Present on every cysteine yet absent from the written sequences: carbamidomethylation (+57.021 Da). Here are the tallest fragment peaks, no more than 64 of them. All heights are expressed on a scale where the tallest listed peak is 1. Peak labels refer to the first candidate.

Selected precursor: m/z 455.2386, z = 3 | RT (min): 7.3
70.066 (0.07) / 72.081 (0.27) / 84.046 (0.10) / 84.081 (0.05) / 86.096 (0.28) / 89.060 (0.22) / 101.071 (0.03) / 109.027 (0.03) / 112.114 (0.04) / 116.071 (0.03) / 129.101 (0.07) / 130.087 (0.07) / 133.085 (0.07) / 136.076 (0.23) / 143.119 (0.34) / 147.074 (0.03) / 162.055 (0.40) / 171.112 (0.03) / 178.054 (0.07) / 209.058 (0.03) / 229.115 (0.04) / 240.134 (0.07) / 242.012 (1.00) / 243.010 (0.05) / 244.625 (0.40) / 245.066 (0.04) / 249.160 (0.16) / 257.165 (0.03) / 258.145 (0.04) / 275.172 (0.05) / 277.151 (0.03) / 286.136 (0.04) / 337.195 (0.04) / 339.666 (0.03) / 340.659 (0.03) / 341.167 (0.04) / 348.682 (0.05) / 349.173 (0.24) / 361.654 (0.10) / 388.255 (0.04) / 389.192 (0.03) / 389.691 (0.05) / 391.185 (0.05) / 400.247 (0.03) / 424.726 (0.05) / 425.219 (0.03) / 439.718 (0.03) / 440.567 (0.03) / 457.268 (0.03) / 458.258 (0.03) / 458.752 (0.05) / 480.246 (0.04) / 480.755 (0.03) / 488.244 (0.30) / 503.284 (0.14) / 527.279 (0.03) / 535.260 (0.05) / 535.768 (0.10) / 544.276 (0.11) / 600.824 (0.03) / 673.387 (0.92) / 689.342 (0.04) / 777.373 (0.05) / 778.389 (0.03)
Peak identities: 70.066 (Imm-P), 72.081 (Imm-V), 84.081 (Imm-K-NH3), 86.096 (Imm-L/I), 101.071 (Imm-Q), 136.076 (Imm-Y), 244.625 (y_4²⁺), 249.160 (a_2), 277.151 (b_2), 389.192 (b_6²⁺), 480.246 (y_8²⁺), 488.244 (y_4), 535.260 (y_9-H2O²⁺), 535.768 (y_9-NH3²⁺), 544.276 (y_9²⁺), 600.824 (y_10²⁺), 777.373 (b_6)
Proposed peptide: YIQKEDVPSER
Probability: 0.90
Mods: none
Calculated mass: 1362.6779 Da
Mass error: +11.7 ppm
Explained intensity: 31%
Order not shown by the fragments: K4-D6, P8-R11

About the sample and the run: Biological source: Capra hircus. The sample: strain: Murciano-Granadina; material: mature milk whey; time: full lactation; method: reversed-phase LC-MS/MS, positive mode, Q-TOF. The digesting enzyme was trypsin.